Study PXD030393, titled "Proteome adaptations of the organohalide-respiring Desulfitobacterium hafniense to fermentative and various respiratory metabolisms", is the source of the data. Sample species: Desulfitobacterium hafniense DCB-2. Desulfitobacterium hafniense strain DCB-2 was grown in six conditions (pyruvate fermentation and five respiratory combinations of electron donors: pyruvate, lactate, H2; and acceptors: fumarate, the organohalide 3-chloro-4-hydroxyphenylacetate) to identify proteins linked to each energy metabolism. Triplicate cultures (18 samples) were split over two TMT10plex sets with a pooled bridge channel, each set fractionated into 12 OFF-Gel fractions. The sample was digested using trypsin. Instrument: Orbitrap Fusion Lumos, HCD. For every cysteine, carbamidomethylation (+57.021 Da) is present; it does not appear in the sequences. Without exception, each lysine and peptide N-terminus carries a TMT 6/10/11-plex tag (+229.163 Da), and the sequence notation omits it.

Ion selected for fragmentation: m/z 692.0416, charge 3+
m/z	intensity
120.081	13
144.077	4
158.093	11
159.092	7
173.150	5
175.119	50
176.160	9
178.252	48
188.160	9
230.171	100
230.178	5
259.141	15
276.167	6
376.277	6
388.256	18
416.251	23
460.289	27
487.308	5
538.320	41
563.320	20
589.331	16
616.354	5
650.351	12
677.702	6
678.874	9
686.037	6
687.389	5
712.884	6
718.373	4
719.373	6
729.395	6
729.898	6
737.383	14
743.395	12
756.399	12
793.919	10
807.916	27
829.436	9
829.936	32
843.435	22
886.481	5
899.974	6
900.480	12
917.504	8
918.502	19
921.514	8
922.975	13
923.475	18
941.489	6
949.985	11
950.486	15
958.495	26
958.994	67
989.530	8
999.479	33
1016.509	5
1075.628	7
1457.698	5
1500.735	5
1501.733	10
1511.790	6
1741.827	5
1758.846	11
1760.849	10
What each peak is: {"175.119": "y1", "276.167": "y2", "460.289": "y4", "589.331": "y5", "718.373": "y6", "1075.628": "y7", "538.320": "y7 2+", "712.884": "y10 2+", "1511.790": "y11", "756.399": "y11 2+", "829.936": "y12 2+", "416.251": "b1", "563.320": "b2", "650.351": "b3", "737.383": "b4", "999.479": "b6", "678.874": "b7 2+", "743.395": "b8 2+", "807.916": "b9 2+", "843.435": "b10 2+", "899.974": "b11 2+", "158.093": "y1-NH3", "259.141": "y2-NH3", "719.373": "b4-H2O", "941.489": "b12-H2O 2+", "388.256": "a1", "686.037": "parent-H2O 3+", "487.308": "KE internal", "616.354": "KEE internal", "687.389": "KEEA internal", "120.081": "imm F", "159.092": "imm W", "230.171": "whole tag", "900.480": "b11 2+ iso1"}
Assignment: WFSSFDKEEALTR [almost certain]
Mods: only the fixed ones; Mass error: +4.5 ppm; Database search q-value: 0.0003; Protein: Transcriptional regulator, XRE family (Dhaf_0242, B8G0P1); Protein's organism: Desulfitobacterium hafniense; Precursor neutral mass: 2073.103 Da